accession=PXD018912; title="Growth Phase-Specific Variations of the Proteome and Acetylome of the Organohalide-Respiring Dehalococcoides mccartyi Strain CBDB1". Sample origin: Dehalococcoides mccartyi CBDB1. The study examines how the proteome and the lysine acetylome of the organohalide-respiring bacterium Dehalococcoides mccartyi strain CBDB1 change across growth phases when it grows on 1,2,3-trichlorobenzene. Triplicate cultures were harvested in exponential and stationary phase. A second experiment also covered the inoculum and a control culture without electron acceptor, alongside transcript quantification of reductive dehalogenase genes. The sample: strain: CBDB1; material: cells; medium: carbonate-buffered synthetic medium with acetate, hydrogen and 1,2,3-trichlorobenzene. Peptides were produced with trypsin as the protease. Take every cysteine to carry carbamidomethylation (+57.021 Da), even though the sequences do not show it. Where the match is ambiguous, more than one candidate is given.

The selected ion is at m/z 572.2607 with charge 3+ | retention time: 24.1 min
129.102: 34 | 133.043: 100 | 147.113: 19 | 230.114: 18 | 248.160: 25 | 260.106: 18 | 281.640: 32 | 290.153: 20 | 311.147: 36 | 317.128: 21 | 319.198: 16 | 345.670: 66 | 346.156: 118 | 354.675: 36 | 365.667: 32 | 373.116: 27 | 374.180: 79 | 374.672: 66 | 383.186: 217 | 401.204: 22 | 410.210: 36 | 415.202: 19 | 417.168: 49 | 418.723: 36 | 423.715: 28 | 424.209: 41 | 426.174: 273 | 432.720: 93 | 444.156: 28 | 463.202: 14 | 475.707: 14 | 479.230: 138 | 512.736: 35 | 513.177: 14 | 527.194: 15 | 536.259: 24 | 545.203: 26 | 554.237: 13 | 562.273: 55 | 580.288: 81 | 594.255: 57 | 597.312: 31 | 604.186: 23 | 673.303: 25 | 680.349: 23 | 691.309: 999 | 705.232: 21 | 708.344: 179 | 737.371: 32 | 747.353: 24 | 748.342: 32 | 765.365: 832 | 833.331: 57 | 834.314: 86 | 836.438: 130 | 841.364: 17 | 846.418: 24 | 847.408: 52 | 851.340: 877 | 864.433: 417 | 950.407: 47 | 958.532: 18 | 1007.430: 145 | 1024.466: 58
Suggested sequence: N[Ammonia-loss]GRPATQGVCPDCATK
Certainty: 0.70
Measured neutral mass: 1713.760 Da
Annotated peaks:
m/z 147.113: y1
m/z 248.160: y2
m/z 319.198: y3
m/z 594.255: y5
m/z 691.309: y6
m/z 346.156: y6^2
m/z 851.340: y7
m/z 426.174: y7^2
m/z 950.407: y8
m/z 475.707: y8^2
m/z 1007.430: y9
m/z 311.147: b3
m/z 580.288: b6
m/z 708.344: b7
m/z 354.675: b7^2
m/z 765.365: b8
m/z 383.186: b8^2
m/z 864.433: b9
m/z 432.720: b9^2
m/z 1024.466: b10
m/z 512.736: b10^2
m/z 129.102: y1-18
m/z 673.303: y6-18
m/z 833.331: y7-18
m/z 834.314: y7-17
m/z 417.168: y7-18^2
m/z 562.273: b6-18
m/z 281.640: b6-18^2
m/z 345.670: b7-18^2
m/z 747.353: b8-18
m/z 748.342: b8-17
m/z 374.180: b8-18^2
m/z 374.672: b8-17^2
m/z 846.418: b9-18
m/z 847.408: b9-17
m/z 423.715: b9-18^2
m/z 424.209: b9-17^2
m/z 680.349: a7
m/z 737.371: a8
m/z 836.438: a9
m/z 230.114: int TQ
m/z 260.106: int VC
m/z 317.128: int GVC
m/z 373.116: int CPD
m/z 444.156: int PDCA
m/z 545.203: int PDCAT
m/z 133.043: Imm-C(cam)